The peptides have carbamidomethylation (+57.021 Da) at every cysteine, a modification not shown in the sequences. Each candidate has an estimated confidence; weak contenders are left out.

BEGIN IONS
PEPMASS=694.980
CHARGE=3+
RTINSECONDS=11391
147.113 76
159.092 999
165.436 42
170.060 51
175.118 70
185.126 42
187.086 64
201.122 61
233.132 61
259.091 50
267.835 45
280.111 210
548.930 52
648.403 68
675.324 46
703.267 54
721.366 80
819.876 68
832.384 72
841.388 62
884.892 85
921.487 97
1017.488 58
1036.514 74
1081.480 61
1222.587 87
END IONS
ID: GAWSDGSAEWDTVSEETKK
Conf.: 0.90
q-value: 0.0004 | Protein: Calpain catalytic domain-containing protein (TRIADDRAFT_21543, B3RNL8) | Location: 274-292 | Order not shown by the fragments: G1-W3, D5-E9, T12-V13, S14-K18
Matched peaks:
147.113,y1
159.092,immonium W
201.122,TV internal
259.091,EE internal
721.366,y6
832.384,y15-H2O^2
841.388,y15^2
884.892,y16^2
921.487,y8
1036.514,y9
1222.587,y10

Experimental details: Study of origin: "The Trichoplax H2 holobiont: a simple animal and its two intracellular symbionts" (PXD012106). Origin (species): Trichoplax sp. H2. Sample conditions: material: whole animals. Proteins were subjected to digestion with trypsin. Acquisition: HCD on Q Exactive.